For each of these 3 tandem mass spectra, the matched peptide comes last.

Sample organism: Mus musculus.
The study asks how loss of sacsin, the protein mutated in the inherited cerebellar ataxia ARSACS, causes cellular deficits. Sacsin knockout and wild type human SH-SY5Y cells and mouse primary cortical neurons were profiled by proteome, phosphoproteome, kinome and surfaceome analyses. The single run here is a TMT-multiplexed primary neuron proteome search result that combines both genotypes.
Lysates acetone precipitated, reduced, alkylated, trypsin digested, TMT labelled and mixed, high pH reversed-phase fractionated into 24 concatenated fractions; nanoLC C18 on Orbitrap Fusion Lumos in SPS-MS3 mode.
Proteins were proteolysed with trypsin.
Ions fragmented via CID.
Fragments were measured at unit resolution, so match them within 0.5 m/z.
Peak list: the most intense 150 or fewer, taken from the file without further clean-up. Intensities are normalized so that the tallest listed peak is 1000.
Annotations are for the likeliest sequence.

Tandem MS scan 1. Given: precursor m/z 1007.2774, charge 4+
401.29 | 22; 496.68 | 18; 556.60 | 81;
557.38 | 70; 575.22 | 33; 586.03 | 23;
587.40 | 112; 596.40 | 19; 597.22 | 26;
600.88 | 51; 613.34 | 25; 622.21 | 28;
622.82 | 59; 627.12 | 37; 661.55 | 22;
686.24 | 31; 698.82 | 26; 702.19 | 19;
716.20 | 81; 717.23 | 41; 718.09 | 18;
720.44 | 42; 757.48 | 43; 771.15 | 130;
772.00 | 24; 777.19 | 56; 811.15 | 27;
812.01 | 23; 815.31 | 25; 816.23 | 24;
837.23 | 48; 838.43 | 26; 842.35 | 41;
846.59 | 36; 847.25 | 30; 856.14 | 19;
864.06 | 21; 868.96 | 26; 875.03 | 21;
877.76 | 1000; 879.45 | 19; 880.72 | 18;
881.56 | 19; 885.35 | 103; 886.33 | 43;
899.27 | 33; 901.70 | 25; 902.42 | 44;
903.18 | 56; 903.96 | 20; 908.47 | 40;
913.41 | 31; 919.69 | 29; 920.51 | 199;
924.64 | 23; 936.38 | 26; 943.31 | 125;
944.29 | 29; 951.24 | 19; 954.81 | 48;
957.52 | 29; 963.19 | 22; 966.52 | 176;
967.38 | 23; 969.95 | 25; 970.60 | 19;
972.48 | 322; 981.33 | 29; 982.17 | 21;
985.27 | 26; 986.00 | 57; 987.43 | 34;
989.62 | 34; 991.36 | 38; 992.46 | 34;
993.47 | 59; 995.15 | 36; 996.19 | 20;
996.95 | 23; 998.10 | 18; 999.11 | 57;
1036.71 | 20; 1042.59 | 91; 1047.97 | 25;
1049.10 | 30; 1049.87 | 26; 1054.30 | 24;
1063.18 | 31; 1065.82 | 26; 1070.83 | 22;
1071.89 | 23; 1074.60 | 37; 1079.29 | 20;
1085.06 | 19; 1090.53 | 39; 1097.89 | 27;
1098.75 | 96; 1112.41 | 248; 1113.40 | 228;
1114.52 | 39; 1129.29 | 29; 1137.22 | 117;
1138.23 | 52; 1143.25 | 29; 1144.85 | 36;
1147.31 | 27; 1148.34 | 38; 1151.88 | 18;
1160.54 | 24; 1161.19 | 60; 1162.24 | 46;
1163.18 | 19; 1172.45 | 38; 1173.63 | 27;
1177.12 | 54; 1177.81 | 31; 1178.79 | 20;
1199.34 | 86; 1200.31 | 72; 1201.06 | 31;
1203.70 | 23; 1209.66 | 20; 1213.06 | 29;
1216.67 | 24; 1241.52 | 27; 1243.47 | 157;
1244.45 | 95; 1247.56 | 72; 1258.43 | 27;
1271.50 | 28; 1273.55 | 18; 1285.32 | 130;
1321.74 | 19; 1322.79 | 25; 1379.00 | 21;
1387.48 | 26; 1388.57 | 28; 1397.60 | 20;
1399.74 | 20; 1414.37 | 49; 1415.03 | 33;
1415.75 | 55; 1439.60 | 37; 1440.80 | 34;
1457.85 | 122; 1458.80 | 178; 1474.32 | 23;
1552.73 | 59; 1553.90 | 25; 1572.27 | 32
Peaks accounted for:
- y5, 587.40
- y6, 716.20
- y7, 815.31
- y8, 902.42
- y10, 1112.41
- y10++, 556.60
- y11, 1199.34
- y21++, 1137.22
- b4, 686.24
- b6, 885.35
- b22++, 1457.85
- b11++ or y22+++, 877.76
- y6 13C, 717.23
- b6 13C, 886.33
- y11 13C, 1200.31
Putative peptide: [TMT6plex]-ETLLAQPVEWK[TMT6plex]PSGTEQC[Carbamidomethyl]QDASPLSVEGELLR
Confidence: very likely, 90%
Formula: C170[13C]8H287N43[15N]2O58S | Order taken from the database: E1-L4, A5-Q6, P7-K11, P12-A21, P23-L24, G28-R32

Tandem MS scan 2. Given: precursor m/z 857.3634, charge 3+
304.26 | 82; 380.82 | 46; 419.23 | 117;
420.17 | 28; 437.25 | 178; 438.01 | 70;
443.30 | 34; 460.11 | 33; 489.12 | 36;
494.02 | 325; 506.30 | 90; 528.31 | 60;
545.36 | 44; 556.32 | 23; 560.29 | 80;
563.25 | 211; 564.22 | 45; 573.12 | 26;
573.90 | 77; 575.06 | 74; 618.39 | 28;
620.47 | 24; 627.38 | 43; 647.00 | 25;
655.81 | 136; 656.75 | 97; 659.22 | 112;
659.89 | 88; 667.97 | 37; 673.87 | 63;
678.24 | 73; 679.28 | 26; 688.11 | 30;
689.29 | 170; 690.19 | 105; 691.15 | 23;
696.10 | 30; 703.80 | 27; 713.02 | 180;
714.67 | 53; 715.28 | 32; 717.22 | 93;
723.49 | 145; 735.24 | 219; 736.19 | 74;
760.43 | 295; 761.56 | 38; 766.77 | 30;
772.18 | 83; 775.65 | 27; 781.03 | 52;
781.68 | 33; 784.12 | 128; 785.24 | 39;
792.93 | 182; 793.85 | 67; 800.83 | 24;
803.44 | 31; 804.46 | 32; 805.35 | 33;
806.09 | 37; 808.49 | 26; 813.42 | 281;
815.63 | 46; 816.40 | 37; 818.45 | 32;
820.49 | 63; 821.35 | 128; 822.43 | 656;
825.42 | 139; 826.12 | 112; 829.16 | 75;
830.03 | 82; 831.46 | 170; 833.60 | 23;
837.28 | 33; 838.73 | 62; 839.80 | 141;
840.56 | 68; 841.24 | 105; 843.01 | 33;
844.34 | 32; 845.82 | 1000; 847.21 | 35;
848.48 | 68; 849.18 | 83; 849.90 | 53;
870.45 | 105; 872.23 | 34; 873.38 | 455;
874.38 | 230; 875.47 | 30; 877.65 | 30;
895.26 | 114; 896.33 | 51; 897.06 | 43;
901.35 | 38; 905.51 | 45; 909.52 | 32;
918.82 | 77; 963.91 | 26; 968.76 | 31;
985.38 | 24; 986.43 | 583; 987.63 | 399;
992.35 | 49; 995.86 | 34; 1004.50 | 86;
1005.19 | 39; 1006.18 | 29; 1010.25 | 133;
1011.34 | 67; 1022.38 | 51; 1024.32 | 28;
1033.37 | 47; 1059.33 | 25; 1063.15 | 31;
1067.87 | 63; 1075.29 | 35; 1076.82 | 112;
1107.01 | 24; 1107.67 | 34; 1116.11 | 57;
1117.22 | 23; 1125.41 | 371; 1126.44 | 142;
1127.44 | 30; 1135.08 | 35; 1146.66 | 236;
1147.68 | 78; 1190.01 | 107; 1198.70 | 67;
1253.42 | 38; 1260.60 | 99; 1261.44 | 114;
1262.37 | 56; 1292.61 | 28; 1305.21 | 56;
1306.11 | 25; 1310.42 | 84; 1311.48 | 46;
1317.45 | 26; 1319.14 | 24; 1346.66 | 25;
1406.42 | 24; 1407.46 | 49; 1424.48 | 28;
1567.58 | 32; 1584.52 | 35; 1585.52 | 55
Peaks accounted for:
- y2, 304.26
- y3, 419.23
- y4, 506.30
- y6, 678.24
- y7, 735.24
- y8, 895.26
- y9, 1010.25
- y10, 1125.41
- y11, 1253.42
- y12, 1310.42
- y12++, 655.81
- y13, 1424.48
- y13++, 713.02
- y14, 1584.52
- y14++, 792.93
- y15++, 849.18
- b3, 560.29
- b4, 689.29
- b5, 760.43
- b6, 873.38
- b7, 986.43
- b7++, 494.02
- b8, 1146.66
- b9, 1260.60
- b10++, 659.22
- b11++, 723.49
- b16++, 1004.50
- b18++, 1076.82
- y7-H2O, 717.22
- y5 or y10++, 563.25
- y3 13C, 420.17
- y6 13C, 679.28
- y7 13C, 736.19
- b5 13C, 761.56
- b6 13C, 874.38
- y8 13C, 896.33
- b7 13C, 987.63
- y9 13C, 1011.34
- y10 13C, 1126.44
- b8 13C, 1147.68
- y12 13C, 1311.48
Putative peptide: [TMT6plex]-C[Carbamidomethyl]VAEALLC[Carbamidomethyl]NGQDDC[Carbamidomethyl]GDGSDER
Confidence: near certain, 99%
Formula: C96[13C]4H161N30[15N]O42S3 | Order taken from the database: C1-A3, E20-R21

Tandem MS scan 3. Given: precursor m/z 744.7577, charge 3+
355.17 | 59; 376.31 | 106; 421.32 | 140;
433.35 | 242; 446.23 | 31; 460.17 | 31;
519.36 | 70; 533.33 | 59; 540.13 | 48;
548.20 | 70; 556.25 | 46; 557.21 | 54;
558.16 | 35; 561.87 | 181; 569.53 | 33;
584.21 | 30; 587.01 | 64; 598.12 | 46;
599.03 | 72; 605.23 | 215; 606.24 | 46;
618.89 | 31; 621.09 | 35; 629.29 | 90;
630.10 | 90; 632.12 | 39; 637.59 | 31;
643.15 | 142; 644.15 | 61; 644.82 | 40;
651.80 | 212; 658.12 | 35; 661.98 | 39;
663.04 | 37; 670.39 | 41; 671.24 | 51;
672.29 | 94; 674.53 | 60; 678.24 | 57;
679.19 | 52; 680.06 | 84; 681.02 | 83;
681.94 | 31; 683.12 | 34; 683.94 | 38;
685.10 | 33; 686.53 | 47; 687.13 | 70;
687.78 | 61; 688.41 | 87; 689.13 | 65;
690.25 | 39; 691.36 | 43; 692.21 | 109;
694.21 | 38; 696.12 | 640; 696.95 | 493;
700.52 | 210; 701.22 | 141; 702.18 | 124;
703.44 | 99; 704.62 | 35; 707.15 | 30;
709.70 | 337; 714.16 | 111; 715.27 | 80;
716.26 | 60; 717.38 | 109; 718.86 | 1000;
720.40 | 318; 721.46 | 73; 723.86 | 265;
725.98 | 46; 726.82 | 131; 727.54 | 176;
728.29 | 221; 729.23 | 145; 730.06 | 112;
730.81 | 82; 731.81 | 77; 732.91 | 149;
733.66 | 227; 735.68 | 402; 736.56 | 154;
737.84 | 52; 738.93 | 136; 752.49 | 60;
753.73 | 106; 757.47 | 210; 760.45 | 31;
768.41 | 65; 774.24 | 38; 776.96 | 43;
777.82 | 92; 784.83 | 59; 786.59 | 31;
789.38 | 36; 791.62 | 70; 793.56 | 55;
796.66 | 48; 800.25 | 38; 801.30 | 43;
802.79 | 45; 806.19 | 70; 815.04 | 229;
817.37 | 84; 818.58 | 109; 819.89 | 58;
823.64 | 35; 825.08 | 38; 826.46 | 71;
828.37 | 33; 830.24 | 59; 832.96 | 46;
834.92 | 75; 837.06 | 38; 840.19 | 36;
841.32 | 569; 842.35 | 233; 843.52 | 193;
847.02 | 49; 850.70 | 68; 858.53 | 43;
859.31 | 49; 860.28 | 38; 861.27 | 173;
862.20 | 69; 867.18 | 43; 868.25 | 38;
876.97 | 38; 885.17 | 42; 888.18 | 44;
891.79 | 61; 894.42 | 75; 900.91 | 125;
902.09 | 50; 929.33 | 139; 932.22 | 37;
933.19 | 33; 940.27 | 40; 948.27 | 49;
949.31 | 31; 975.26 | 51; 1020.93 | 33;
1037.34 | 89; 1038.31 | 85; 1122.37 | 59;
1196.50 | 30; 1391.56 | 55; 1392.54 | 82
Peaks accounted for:
- y4, 446.23
- y5, 533.33
- y12++, 696.12
- b4, 629.29
- b5, 728.29
- b11++, 720.40
- b6 or b13-H2O++, 841.32
- precursor-H2O+++, 738.93
Putative peptide: [TMT6plex]-SQLAVIPQEPFLFSGTIR
Confidence: very likely, 90%
Formula: C101[13C]4H167N24[15N]O28 | Order taken from the database: S1-A4, P7-F11, L12-F13, G15-R18